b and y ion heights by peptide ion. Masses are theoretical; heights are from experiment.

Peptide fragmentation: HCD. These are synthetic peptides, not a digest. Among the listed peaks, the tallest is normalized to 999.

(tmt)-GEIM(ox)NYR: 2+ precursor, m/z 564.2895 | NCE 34
m/z:175.119 | int:999 | id:y1
m/z:287.192 | int:140 | id:b1
m/z:338.182 | int:210 | id:y2
m/z:416.234 | int:679 | id:b2
m/z:452.225 | int:140 | id:y3
m/z:529.318 | int:769 | id:b3
m/z:599.261 | int:50 | id:y4
m/z:676.354 | int:330 | id:b4
m/z:712.345 | int:120 | id:y5
m/z:790.397 | int:280 | id:b5
m/z:953.460 | int:120 | id:b6

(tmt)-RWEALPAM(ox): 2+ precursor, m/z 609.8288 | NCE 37
m/z:166.053 | int:999 | id:y1
m/z:237.090 | int:430 | id:y2
m/z:334.143 | int:559 | id:y3
m/z:386.271 | int:220 | id:b1
m/z:386.719 | int:500 | id:b4²⁺
m/z:443.261 | int:779 | id:b5²⁺
m/z:447.227 | int:30 | id:y4
m/z:491.787 | int:759 | id:b6²⁺
m/z:527.306 | int:350 | id:b7²⁺
m/z:572.351 | int:40 | id:b2
m/z:701.393 | int:589 | id:b3
m/z:772.430 | int:939 | id:b4
m/z:885.514 | int:989 | id:b5
m/z:982.567 | int:50 | id:b6
m/z:1053.604 | int:80 | id:b7

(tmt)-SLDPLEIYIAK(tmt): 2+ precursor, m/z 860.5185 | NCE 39
m/z:317.202 | int:150 | id:b1
m/z:376.276 | int:260 | id:y1
m/z:430.286 | int:100 | id:b2
m/z:447.313 | int:230 | id:y2
m/z:545.313 | int:999 | id:b3
m/z:560.397 | int:120 | id:y3
m/z:723.460 | int:170 | id:y4
m/z:755.450 | int:50 | id:b5
m/z:836.544 | int:80 | id:y5
m/z:884.493 | int:160 | id:b6
m/z:965.587 | int:70 | id:y6
m/z:997.577 | int:70 | id:b7
m/z:1160.640 | int:60 | id:b8
m/z:1175.724 | int:280 | id:y8
m/z:1273.724 | int:30 | id:b9

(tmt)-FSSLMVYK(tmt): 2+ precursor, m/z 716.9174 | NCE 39
m/z:376.276 | int:827 | id:y1
m/z:377.239 | int:620 | id:b1
m/z:464.271 | int:379 | id:b2
m/z:539.339 | int:999 | id:y2
m/z:551.303 | int:586 | id:b3
m/z:638.407 | int:517 | id:y3
m/z:664.387 | int:758 | id:b4
m/z:769.448 | int:448 | id:y4
m/z:795.427 | int:896 | id:b5
m/z:882.532 | int:138 | id:y5
m/z:894.496 | int:586 | id:b6
m/z:969.564 | int:138 | id:y6
m/z:1056.596 | int:276 | id:y7
m/z:1057.559 | int:207 | id:b7

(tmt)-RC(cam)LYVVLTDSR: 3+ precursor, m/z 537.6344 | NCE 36
m/z:175.119 | int:110 | id:y1
m/z:193.639 | int:20 | id:b1²⁺
m/z:262.151 | int:999 | id:y2
m/z:273.655 | int:40 | id:b2²⁺
m/z:330.197 | int:50 | id:b3²⁺
m/z:377.178 | int:20 | id:y3
m/z:386.271 | int:20 | id:b1
m/z:411.728 | int:190 | id:b4²⁺
m/z:461.263 | int:270 | id:b5²⁺
m/z:478.226 | int:90 | id:y4
m/z:510.797 | int:270 | id:b6²⁺
m/z:567.339 | int:140 | id:b7²⁺
m/z:591.310 | int:160 | id:y5
m/z:617.863 | int:70 | id:b8²⁺
m/z:659.386 | int:20 | id:b3
m/z:675.376 | int:470 | id:b9²⁺
m/z:690.378 | int:170 | id:y6
m/z:718.892 | int:20 | id:b10²⁺
m/z:789.446 | int:80 | id:y7
m/z:822.449 | int:80 | id:b4
m/z:921.518 | int:110 | id:b5
m/z:952.510 | int:30 | id:y8
m/z:1020.586 | int:70 | id:b6
m/z:1065.594 | int:20 | id:y9
m/z:1225.625 | int:10 | id:y10